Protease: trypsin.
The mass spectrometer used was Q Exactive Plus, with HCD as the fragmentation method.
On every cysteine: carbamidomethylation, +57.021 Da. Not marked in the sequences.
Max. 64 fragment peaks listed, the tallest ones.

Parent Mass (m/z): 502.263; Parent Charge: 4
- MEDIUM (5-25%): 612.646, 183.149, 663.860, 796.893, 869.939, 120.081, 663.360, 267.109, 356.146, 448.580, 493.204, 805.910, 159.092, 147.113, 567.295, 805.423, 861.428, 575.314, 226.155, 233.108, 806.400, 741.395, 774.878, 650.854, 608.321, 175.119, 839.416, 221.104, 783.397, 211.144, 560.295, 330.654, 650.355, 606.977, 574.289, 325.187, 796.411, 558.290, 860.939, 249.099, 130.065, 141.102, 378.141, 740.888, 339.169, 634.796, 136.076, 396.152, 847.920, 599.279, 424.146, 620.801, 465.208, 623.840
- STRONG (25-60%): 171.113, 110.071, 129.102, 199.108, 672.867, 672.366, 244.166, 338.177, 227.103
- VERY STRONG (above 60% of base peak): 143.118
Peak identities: none
Leading candidate: no confident match
Measured neutral mass: 2005.023 Da